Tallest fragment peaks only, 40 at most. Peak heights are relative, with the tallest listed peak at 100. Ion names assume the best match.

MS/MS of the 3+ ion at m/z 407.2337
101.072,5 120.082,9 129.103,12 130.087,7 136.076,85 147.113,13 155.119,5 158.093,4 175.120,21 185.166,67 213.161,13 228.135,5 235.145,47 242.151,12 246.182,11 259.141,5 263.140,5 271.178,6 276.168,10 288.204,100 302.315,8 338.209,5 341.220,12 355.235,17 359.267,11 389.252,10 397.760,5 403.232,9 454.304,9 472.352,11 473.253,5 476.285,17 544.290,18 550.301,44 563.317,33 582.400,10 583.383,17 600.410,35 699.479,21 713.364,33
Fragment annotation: 175.120 is y1 +R, 276.168 is y2 +T, 389.252 is y3 +L, 476.285 is y4 +S, 563.317 is y5 +S, 473.253 is b4, 544.290 is b5 +A, 158.093 is y1-NH3, 259.141 is y2-NH3
Call: KSWAALSSLTR
Confidence: confident
Modifications: none | Formula: C54H90N16O16 | Calculated mass: 1218.6721 Da | Explained intensity: 16% | Backbone bonds with an ion: 7 of 10 | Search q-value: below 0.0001 | From protein: Ladinin 1 (LAD1, A0A3S5ZP82) | Location: 6-16 | Neutral mass: 1218.679 Da | Order not shown by the fragments: K1-A4

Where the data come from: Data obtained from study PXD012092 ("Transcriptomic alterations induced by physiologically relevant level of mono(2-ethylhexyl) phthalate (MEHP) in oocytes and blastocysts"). The sample is from Bos taurus. The sample: material: in vitro matured oocytes (pool of 200). The sample was digested using trypsin. Instrument used: Q Exactive.